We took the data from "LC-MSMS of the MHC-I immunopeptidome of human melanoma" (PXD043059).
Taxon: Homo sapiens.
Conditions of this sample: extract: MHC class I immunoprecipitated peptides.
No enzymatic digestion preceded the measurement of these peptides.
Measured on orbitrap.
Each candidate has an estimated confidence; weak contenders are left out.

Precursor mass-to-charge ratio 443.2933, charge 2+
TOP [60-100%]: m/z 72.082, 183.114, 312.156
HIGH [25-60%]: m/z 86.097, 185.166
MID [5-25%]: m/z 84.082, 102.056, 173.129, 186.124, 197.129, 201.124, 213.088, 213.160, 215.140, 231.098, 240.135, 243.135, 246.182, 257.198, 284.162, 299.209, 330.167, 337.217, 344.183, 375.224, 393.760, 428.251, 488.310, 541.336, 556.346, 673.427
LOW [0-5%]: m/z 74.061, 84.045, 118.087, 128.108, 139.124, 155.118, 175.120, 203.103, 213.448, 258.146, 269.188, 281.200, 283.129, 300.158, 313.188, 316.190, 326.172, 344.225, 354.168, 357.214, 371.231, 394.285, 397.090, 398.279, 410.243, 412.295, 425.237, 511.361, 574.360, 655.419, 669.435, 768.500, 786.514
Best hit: VLGKIEKV
P(correct): 99%
Modified residues: none | Chemical formula: C41H76N10O11 | Intensity explained: 43% | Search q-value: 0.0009 | Protein match: Lipopolysaccharide-responsive and beige-like anchor protein (LRBA, P50851)
Annotated peaks: 72.082 imm(V), 84.045 imm(E-H2O), 84.082 imm(K-NH3), 86.097 imm(L/I), 102.056 imm(E), 118.087 y1, 185.166 a2, 213.160 b2, 246.182 y2, 299.209 internal-LGK, 337.217 y6 2+, 357.214 y3-H2O, 371.231 internal-KIE, 375.224 y3, 393.760 y7 2+, 398.279 b4, 412.295 internal-LGKI, 428.251 internal-GKIE, 488.310 y4, 511.361 b5, 655.419 y6-H2O, 673.427 y6, 768.500 b7, 786.514 y7